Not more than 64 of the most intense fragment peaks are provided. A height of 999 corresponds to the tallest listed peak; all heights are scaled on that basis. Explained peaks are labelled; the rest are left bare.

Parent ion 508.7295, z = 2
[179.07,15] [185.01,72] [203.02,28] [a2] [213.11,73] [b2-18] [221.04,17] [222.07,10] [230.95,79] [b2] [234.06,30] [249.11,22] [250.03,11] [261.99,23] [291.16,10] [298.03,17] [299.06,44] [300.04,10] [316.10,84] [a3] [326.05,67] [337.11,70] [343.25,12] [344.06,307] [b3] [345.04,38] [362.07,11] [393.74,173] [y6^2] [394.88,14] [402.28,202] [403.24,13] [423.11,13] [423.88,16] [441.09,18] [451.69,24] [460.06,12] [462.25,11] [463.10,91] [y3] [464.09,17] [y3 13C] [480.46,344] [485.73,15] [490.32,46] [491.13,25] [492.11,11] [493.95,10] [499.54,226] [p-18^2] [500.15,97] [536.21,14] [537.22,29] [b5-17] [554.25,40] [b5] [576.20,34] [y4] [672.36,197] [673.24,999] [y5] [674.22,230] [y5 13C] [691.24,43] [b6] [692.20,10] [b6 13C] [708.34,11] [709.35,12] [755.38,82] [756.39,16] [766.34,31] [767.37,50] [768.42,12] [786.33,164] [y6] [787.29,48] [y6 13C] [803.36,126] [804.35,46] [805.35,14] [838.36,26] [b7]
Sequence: DDLPIHFC[Carbamidomethyl]
Probability: 99%
Modifications: carbamidomethylation on C8
Formula: C45H65N11O14S
Mass error: +1.1 ppm
Explained intensity: 58%
Bond coverage: 6 of 7
Neutral mass: 1015.444 Da
Termini: one end was not made by the enzyme
Order not shown by the fragments: none

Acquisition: Instrument: Orbitrap Fusion ETD, CID. Expect fragment mass errors of up to 0.5 m/z. These are synthetic peptides, not a digest.